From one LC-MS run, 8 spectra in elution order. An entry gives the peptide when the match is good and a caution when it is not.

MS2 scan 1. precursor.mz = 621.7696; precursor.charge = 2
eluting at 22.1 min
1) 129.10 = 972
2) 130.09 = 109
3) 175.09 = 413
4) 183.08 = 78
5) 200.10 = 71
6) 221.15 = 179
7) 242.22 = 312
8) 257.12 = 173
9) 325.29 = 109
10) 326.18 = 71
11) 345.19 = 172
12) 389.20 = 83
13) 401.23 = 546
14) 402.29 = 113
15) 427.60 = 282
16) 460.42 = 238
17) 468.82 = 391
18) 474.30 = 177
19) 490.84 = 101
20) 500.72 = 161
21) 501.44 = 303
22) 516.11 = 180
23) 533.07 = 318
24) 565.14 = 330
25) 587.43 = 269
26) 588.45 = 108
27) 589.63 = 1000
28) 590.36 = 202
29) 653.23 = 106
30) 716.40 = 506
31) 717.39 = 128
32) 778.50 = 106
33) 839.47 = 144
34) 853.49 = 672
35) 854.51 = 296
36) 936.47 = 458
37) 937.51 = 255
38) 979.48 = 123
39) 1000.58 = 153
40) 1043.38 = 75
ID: AQGM(ox)WHDPER
Estimated confidence: very likely
Error: -0.1 ppm
Share of listed intensity explained: 20%
Cleavages seen: 7 of 9
Taxon: Mycolicibacterium smegmatis
Identified fragments:
1) 129.10 = 972 = unknown
2) 130.09 = 109 = unknown
3) 175.09 = 413 = y1
4) 183.08 = 78 = b2-NH3
5) 200.10 = 71 = b2
6) 221.15 = 179 = unknown
7) 242.22 = 312 = unknown
8) 257.12 = 173 = b3
9) 325.29 = 109 = unknown
10) 326.18 = 71 = unknown
11) 345.19 = 172 = unknown
12) 389.20 = 83 = unknown
13) 401.23 = 546 = y3
14) 402.29 = 113 = y3 13C
15) 427.60 = 282 = unknown
16) 460.42 = 238 = unknown
17) 468.82 = 391 = unknown
18) 474.30 = 177 = unknown
19) 490.84 = 101 = unknown
20) 500.72 = 161 = unknown
21) 501.44 = 303 = unknown
22) 516.11 = 180 = y4
23) 533.07 = 318 = unknown
24) 565.14 = 330 = unknown
25) 587.43 = 269 = unknown
26) 588.45 = 108 = unknown
27) 589.63 = 1000 = unknown
28) 590.36 = 202 = b5
29) 653.23 = 106 = y5
30) 716.40 = 506 = unknown
31) 717.39 = 128 = unknown
32) 778.50 = 106 = unknown
33) 839.47 = 144 = y6
34) 853.49 = 672 = unknown
35) 854.51 = 296 = unknown
36) 936.47 = 458 = unknown
37) 937.51 = 255 = unknown
38) 979.48 = 123 = unknown
39) 1000.58 = 153 = unknown
40) 1043.38 = 75 = y8

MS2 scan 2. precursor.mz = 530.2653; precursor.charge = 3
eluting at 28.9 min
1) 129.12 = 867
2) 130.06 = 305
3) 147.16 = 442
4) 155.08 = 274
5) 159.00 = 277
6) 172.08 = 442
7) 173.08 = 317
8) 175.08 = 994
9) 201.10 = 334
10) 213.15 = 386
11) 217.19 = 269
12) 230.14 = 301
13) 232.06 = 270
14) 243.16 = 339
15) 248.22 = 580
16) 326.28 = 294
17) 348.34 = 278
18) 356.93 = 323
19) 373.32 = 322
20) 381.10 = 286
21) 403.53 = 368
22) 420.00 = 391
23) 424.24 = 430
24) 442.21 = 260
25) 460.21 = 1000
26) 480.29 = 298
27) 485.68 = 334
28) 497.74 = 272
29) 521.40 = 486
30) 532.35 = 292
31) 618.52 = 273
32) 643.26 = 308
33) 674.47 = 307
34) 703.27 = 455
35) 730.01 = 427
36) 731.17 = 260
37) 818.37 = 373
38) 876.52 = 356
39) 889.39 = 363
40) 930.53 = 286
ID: EGGDSTVTVLTAGPER
Estimated confidence: very likely
Error: +0.0 ppm
Share of listed intensity explained: 12%
Cleavages seen: 3 of 15
Taxon: Mycolicibacterium smegmatis
Identified fragments:
1) 129.12 = 867 = unknown
2) 130.06 = 305 = unknown
3) 147.16 = 442 = unknown
4) 155.08 = 274 = unknown
5) 159.00 = 277 = a2
6) 172.08 = 442 = unknown
7) 173.08 = 317 = unknown
8) 175.08 = 994 = y1
9) 201.10 = 334 = unknown
10) 213.15 = 386 = unknown
11) 217.19 = 269 = unknown
12) 230.14 = 301 = unknown
13) 232.06 = 270 = unknown
14) 243.16 = 339 = unknown
15) 248.22 = 580 = unknown
16) 326.28 = 294 = unknown
17) 348.34 = 278 = unknown
18) 356.93 = 323 = unknown
19) 373.32 = 322 = unknown
20) 381.10 = 286 = unknown
21) 403.53 = 368 = unknown
22) 420.00 = 391 = unknown
23) 424.24 = 430 = unknown
24) 442.21 = 260 = unknown
25) 460.21 = 1000 = unknown
26) 480.29 = 298 = b10²⁺
27) 485.68 = 334 = unknown
28) 497.74 = 272 = unknown
29) 521.40 = 486 = unknown
30) 532.35 = 292 = unknown
31) 618.52 = 273 = unknown
32) 643.26 = 308 = b14²⁺
33) 674.47 = 307 = unknown
34) 703.27 = 455 = unknown
35) 730.01 = 427 = unknown
36) 731.17 = 260 = unknown
37) 818.37 = 373 = unknown
38) 876.52 = 356 = unknown
39) 889.39 = 363 = unknown
40) 930.53 = 286 = unknown

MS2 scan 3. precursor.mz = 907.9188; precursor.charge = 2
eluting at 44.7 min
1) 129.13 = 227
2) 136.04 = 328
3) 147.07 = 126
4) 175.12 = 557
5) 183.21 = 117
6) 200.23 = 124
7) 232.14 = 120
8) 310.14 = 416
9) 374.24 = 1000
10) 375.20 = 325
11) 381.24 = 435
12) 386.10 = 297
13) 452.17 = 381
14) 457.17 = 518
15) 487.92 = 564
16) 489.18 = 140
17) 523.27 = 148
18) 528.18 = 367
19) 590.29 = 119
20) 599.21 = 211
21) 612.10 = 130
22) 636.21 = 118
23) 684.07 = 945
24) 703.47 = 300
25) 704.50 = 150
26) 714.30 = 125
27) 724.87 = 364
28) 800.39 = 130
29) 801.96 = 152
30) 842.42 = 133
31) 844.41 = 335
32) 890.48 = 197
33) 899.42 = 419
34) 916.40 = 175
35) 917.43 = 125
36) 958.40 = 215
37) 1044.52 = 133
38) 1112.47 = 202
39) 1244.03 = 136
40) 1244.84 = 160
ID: LGYDNYDRDLTDAQR
Estimated confidence: near certain
Error: -0.0 ppm
Share of listed intensity explained: 44%
Cleavages seen: 7 of 14
Taxon: Mycolicibacterium smegmatis
Identified fragments:
1) 129.13 = 227 = unknown
2) 136.04 = 328 = immonium Y
3) 147.07 = 126 = unknown
4) 175.12 = 557 = y1
5) 183.21 = 117 = unknown
6) 200.23 = 124 = unknown
7) 232.14 = 120 = unknown
8) 310.14 = 416 = unknown
9) 374.24 = 1000 = y3
10) 375.20 = 325 = y3 13C
11) 381.24 = 435 = unknown
12) 386.10 = 297 = unknown
13) 452.17 = 381 = unknown
14) 457.17 = 518 = unknown
15) 487.92 = 564 = y8²⁺
16) 489.18 = 140 = y4
17) 523.27 = 148 = unknown
18) 528.18 = 367 = unknown
19) 590.29 = 119 = y5
20) 599.21 = 211 = unknown
21) 612.10 = 130 = unknown
22) 636.21 = 118 = unknown
23) 684.07 = 945 = y11²⁺
24) 703.47 = 300 = y6
25) 704.50 = 150 = y6 13C
26) 714.30 = 125 = unknown
27) 724.87 = 364 = unknown
28) 800.39 = 130 = y7-H2O
29) 801.96 = 152 = unknown
30) 842.42 = 133 = y14-H2O²⁺
31) 844.41 = 335 = unknown
32) 890.48 = 197 = unknown
33) 899.42 = 419 = unknown
34) 916.40 = 175 = unknown
35) 917.43 = 125 = unknown
36) 958.40 = 215 = unknown
37) 1044.52 = 133 = unknown
38) 1112.47 = 202 = b9
39) 1244.03 = 136 = unknown
40) 1244.84 = 160 = unknown

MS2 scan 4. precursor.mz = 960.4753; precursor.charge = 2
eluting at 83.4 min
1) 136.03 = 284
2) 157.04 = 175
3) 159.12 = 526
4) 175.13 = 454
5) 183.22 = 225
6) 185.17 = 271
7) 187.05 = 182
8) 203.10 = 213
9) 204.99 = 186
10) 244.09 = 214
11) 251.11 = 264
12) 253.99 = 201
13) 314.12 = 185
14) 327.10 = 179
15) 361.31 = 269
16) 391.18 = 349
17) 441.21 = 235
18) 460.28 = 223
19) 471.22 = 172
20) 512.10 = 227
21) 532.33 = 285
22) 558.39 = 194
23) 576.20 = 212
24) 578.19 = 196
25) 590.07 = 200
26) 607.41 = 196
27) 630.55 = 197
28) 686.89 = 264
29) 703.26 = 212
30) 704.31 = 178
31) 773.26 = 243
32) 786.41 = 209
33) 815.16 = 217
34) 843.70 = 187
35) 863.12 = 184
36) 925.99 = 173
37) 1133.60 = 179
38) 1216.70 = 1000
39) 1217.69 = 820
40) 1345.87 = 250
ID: M(ox)GWNAQPTAQVIFEGVR
Estimated confidence: very likely
Error: +0.0 ppm
Share of listed intensity explained: 46%
Cleavages seen: 7 of 16
Taxon: Mycolicibacterium smegmatis
Identified fragments:
1) 136.03 = 284 = unknown
2) 157.04 = 175 = y1-H2O
3) 159.12 = 526 = immonium W
4) 175.13 = 454 = y1
5) 183.22 = 225 = unknown
6) 185.17 = 271 = unknown
7) 187.05 = 182 = b2-H2O
8) 203.10 = 213 = unknown
9) 204.99 = 186 = b2
10) 244.09 = 214 = unknown
11) 251.11 = 264 = unknown
12) 253.99 = 201 = unknown
13) 314.12 = 185 = y3-NH3
14) 327.10 = 179 = unknown
15) 361.31 = 269 = unknown
16) 391.18 = 349 = b3
17) 441.21 = 235 = unknown
18) 460.28 = 223 = y4
19) 471.22 = 172 = unknown
20) 512.10 = 227 = unknown
21) 532.33 = 285 = unknown
22) 558.39 = 194 = unknown
23) 576.20 = 212 = b5
24) 578.19 = 196 = unknown
25) 590.07 = 200 = unknown
26) 607.41 = 196 = y5
27) 630.55 = 197 = unknown
28) 686.89 = 264 = unknown
29) 703.26 = 212 = unknown
30) 704.31 = 178 = b6
31) 773.26 = 243 = a7
32) 786.41 = 209 = unknown
33) 815.16 = 217 = unknown
34) 843.70 = 187 = unknown
35) 863.12 = 184 = unknown
36) 925.99 = 173 = unknown
37) 1133.60 = 179 = unknown
38) 1216.70 = 1000 = y11
39) 1217.69 = 820 = y11 13C
40) 1345.87 = 250 = unknown

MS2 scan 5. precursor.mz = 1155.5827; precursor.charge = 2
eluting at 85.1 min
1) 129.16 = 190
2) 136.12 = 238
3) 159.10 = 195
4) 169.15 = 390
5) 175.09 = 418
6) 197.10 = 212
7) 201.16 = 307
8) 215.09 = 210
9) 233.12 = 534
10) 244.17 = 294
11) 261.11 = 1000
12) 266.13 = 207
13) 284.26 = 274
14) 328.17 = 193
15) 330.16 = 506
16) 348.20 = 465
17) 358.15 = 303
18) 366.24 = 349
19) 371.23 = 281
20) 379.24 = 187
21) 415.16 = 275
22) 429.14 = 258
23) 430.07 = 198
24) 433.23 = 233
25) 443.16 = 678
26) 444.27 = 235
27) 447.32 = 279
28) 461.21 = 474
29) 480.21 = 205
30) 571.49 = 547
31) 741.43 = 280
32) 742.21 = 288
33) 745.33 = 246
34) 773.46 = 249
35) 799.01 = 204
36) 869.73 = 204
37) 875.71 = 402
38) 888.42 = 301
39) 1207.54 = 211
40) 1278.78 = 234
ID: EVTIIDAFEAVGAC(cam)VRGLM(ox)SR
Estimated confidence: toss-up
Identified fragments:
1) 129.16 = 190 = unknown
2) 136.12 = 238 = unknown
3) 159.10 = 195 = unknown
4) 169.15 = 390 = unknown
5) 175.09 = 418 = y1
6) 197.10 = 212 = unknown
7) 201.16 = 307 = a2
8) 215.09 = 210 = unknown
9) 233.12 = 534 = unknown
10) 244.17 = 294 = y2-H2O
11) 261.11 = 1000 = unknown
12) 266.13 = 207 = unknown
13) 284.26 = 274 = unknown
14) 328.17 = 193 = unknown
15) 330.16 = 506 = b3
16) 348.20 = 465 = unknown
17) 358.15 = 303 = unknown
18) 366.24 = 349 = unknown
19) 371.23 = 281 = unknown
20) 379.24 = 187 = unknown
21) 415.16 = 275 = a4
22) 429.14 = 258 = unknown
23) 430.07 = 198 = unknown
24) 433.23 = 233 = unknown
25) 443.16 = 678 = b4
26) 444.27 = 235 = b4 13C
27) 447.32 = 279 = unknown
28) 461.21 = 474 = unknown
29) 480.21 = 205 = unknown
30) 571.49 = 547 = unknown
31) 741.43 = 280 = unknown
32) 742.21 = 288 = b7
33) 745.33 = 246 = unknown
34) 773.46 = 249 = unknown
35) 799.01 = 204 = unknown
36) 869.73 = 204 = unknown
37) 875.71 = 402 = unknown
38) 888.42 = 301 = unknown
39) 1207.54 = 211 = unknown
40) 1278.78 = 234 = unknown

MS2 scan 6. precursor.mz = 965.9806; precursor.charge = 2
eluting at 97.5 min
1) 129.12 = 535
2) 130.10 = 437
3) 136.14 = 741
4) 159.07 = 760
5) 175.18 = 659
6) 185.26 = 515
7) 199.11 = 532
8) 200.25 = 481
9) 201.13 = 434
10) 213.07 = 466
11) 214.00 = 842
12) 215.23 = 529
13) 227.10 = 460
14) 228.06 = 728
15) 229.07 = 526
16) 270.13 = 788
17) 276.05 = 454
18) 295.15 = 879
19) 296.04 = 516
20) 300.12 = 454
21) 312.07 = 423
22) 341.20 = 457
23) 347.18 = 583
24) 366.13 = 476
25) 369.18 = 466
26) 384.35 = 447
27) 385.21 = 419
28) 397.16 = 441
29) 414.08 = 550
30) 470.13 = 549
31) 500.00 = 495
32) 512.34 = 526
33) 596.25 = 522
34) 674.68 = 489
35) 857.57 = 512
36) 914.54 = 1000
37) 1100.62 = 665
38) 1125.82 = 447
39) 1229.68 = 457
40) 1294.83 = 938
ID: ELC(cam)DAIESVGALAAVEQR
Estimated confidence: very likely
Error: +0.0 ppm
Share of listed intensity explained: 15%
Cleavages seen: 5 of 17
Identified fragments:
1) 129.12 = 535 = unknown
2) 130.10 = 437 = unknown
3) 136.14 = 741 = unknown
4) 159.07 = 760 = unknown
5) 175.18 = 659 = y1
6) 185.26 = 515 = unknown
7) 199.11 = 532 = unknown
8) 200.25 = 481 = unknown
9) 201.13 = 434 = unknown
10) 213.07 = 466 = unknown
11) 214.00 = 842 = unknown
12) 215.23 = 529 = unknown
13) 227.10 = 460 = unknown
14) 228.06 = 728 = unknown
15) 229.07 = 526 = unknown
16) 270.13 = 788 = unknown
17) 276.05 = 454 = unknown
18) 295.15 = 879 = unknown
19) 296.04 = 516 = unknown
20) 300.12 = 454 = unknown
21) 312.07 = 423 = unknown
22) 341.20 = 457 = unknown
23) 347.18 = 583 = unknown
24) 366.13 = 476 = unknown
25) 369.18 = 466 = unknown
26) 384.35 = 447 = unknown
27) 385.21 = 419 = unknown
28) 397.16 = 441 = unknown
29) 414.08 = 550 = unknown
30) 470.13 = 549 = unknown
31) 500.00 = 495 = unknown
32) 512.34 = 526 = unknown
33) 596.25 = 522 = unknown
34) 674.68 = 489 = unknown
35) 857.57 = 512 = y8
36) 914.54 = 1000 = y9
37) 1100.62 = 665 = y11
38) 1125.82 = 447 = unknown
39) 1229.68 = 457 = y12
40) 1294.83 = 938 = unknown

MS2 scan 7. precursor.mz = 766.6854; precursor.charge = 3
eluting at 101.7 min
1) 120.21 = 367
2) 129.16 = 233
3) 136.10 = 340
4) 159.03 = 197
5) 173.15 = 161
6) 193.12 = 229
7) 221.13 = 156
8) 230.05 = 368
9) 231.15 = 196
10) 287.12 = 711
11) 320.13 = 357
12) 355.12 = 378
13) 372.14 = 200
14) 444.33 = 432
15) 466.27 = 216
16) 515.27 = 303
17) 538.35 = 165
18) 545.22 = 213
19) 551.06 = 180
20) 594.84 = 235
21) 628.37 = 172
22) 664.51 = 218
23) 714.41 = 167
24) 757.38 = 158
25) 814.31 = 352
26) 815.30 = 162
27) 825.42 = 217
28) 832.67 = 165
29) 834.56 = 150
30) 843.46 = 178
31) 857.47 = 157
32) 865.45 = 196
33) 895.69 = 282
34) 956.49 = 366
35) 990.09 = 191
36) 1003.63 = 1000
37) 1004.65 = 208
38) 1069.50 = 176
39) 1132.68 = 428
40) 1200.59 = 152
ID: DGFVFGEAGAM(ox)MIIETEEHAK
Estimated confidence: likely
Next best: DGFVFGEAGAMM(ox)IIETEEHAK - long shot
Too few site-determining ions to place the modification firmly.
Taxon: Mycolicibacterium smegmatis
Identified fragments (first sequence):
1) 120.21 = 367 = immonium F
2) 129.16 = 233 = y1-H2O
3) 136.10 = 340 = unknown
4) 159.03 = 197 = unknown
5) 173.15 = 161 = b2
6) 193.12 = 229 = unknown
7) 221.13 = 156 = unknown
8) 230.05 = 368 = unknown
9) 231.15 = 196 = unknown
10) 287.12 = 711 = unknown
11) 320.13 = 357 = b3
12) 355.12 = 378 = y3
13) 372.14 = 200 = unknown
14) 444.33 = 432 = unknown
15) 466.27 = 216 = y4-H2O
16) 515.27 = 303 = unknown
17) 538.35 = 165 = a5
18) 545.22 = 213 = unknown
19) 551.06 = 180 = unknown
20) 594.84 = 235 = unknown
21) 628.37 = 172 = unknown
22) 664.51 = 218 = unknown
23) 714.41 = 167 = y6
24) 757.38 = 158 = unknown
25) 814.31 = 352 = unknown
26) 815.30 = 162 = unknown
27) 825.42 = 217 = y7-H2O
28) 832.67 = 165 = unknown
29) 834.56 = 150 = b16-H2O²⁺
30) 843.46 = 178 = y7 or b16²⁺
31) 857.47 = 157 = unknown
32) 865.45 = 196 = unknown
33) 895.69 = 282 = unknown
34) 956.49 = 366 = y8
35) 990.09 = 191 = y18²⁺
36) 1003.63 = 1000 = unknown
37) 1004.65 = 208 = unknown
38) 1069.50 = 176 = y9
39) 1132.68 = 428 = unknown
40) 1200.59 = 152 = y10

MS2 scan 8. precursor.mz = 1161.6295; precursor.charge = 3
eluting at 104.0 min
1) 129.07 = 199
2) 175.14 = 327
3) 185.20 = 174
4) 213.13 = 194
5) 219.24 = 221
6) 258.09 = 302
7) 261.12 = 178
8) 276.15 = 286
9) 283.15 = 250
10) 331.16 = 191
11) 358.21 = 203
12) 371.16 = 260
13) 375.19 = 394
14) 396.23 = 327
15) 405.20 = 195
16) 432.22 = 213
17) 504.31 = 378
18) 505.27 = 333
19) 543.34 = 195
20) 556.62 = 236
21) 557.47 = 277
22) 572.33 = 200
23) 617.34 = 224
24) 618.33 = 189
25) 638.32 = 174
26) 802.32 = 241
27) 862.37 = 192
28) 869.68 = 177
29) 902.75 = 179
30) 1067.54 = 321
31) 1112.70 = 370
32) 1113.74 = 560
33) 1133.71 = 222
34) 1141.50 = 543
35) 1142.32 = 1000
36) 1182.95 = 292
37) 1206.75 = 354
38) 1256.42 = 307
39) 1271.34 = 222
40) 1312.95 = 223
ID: VFQEIEDIVEPNAILGSNTSTLPITGLATGVKR
Estimated confidence: toss-up
Identified fragments:
1) 129.07 = 199 = unknown
2) 175.14 = 327 = y1
3) 185.20 = 174 = unknown
4) 213.13 = 194 = unknown
5) 219.24 = 221 = a2
6) 258.09 = 302 = unknown
7) 261.12 = 178 = unknown
8) 276.15 = 286 = unknown
9) 283.15 = 250 = unknown
10) 331.16 = 191 = unknown
11) 358.21 = 203 = b3-NH3
12) 371.16 = 260 = unknown
13) 375.19 = 394 = b3
14) 396.23 = 327 = unknown
15) 405.20 = 195 = unknown
16) 432.22 = 213 = unknown
17) 504.31 = 378 = b4
18) 505.27 = 333 = unknown
19) 543.34 = 195 = y5-NH3
20) 556.62 = 236 = unknown
21) 557.47 = 277 = unknown
22) 572.33 = 200 = unknown
23) 617.34 = 224 = b5
24) 618.33 = 189 = unknown
25) 638.32 = 174 = unknown
26) 802.32 = 241 = unknown
27) 862.37 = 192 = unknown
28) 869.68 = 177 = unknown
29) 902.75 = 179 = y9
30) 1067.54 = 321 = unknown
31) 1112.70 = 370 = y11
32) 1113.74 = 560 = unknown
33) 1133.71 = 222 = unknown
34) 1141.50 = 543 = y23²⁺
35) 1142.32 = 1000 = unknown
36) 1182.95 = 292 = unknown
37) 1206.75 = 354 = unknown
38) 1256.42 = 307 = unknown
39) 1271.34 = 222 = unknown
40) 1312.95 = 223 = unknown

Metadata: Organism(s): Mycolicibacterium smegmatis. Enzyme: trypsin. Instrument used: Orbitrap Fusion. Fragment masses are of low resolution, good to about 0.5 m/z.